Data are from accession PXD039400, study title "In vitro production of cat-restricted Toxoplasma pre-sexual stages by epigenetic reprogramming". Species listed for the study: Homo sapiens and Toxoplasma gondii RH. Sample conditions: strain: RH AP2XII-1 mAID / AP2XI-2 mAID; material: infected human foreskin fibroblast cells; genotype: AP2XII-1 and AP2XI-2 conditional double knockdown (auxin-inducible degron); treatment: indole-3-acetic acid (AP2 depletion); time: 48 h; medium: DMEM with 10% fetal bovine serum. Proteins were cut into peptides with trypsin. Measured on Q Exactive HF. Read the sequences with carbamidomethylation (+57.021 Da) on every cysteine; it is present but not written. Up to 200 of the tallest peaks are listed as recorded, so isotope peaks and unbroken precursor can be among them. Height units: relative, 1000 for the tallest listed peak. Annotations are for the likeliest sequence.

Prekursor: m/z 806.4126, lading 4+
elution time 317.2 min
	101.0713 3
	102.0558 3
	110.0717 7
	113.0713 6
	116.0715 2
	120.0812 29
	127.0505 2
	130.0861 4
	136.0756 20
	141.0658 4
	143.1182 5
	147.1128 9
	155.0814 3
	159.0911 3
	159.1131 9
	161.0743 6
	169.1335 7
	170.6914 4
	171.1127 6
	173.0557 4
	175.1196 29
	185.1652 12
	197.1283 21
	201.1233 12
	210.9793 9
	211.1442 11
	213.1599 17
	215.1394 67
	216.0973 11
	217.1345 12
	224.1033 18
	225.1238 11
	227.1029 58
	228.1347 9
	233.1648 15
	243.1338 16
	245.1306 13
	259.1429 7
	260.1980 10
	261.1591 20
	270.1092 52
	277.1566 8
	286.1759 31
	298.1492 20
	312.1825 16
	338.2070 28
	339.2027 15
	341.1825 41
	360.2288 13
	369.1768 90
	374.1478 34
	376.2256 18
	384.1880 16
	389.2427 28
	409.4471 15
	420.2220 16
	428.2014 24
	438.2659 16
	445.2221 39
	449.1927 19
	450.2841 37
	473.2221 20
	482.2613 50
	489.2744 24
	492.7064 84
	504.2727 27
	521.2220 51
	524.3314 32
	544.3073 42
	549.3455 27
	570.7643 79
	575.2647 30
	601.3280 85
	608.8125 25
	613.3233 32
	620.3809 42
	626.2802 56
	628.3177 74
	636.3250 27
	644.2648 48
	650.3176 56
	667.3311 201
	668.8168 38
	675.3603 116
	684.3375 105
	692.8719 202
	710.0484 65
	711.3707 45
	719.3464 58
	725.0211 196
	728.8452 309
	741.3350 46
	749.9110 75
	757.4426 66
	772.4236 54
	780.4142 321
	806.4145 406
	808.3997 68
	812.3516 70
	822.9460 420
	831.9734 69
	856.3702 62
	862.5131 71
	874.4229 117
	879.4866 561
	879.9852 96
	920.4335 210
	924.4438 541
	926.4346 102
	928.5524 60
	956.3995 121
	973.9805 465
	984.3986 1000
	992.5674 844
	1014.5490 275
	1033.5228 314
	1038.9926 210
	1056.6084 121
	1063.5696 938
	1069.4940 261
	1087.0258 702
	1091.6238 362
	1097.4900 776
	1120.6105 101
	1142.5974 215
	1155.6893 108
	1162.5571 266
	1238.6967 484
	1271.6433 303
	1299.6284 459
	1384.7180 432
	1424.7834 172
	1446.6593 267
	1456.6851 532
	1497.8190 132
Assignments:
175.1196	y1+ +R
450.2841	y3+ +FK
549.3455	y4+ +V
620.3809	y5+ +A
757.4426	y6+ +H
1014.5490	y8+ +QE
1142.5974	y9+ +Q
1271.6433	y10+ +E
636.3250	y10++
1384.7180	y11+ +L
692.8719	y11++
1497.8190	y12+ +I
822.9460	y13++ +F
879.4866	y14++ +I
1063.5696	y18++
173.0557	b2+ +GD
644.2648	b6+
984.3986	b9+ +PNE
492.7064	b9++
1097.4900	b10+ +I
626.2802	b12++ +PG
217.1345	y3-NH3++
216.0973	a3+
956.3995	a9+
1069.4940	a10+
270.1092	int PGD
360.2288	int VIF
369.1768	int PGDV
482.2613	int PGDVI
101.0713	imm. Q
102.0558	imm. E
110.0717	imm. H
120.0812	imm. F
879.9852	y14++ isotope
Matches:
  GDADERPNEIPGDVIFILEQQEHAVFKR - 99%
Elemental formula: C142H220N40O46
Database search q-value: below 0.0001
Protein match: DnaJ domain-containing protein (BN1205_095340, A0A125YKU7)
Position in protein: 247-274
Species: Toxoplasma gondii
Neutral mass: 3221.621 Da
Order not fixed by the main ion series: G1-D2, A3-R6, P7-E9, P11-G12, D13-V14, Q21-E22, F26-K27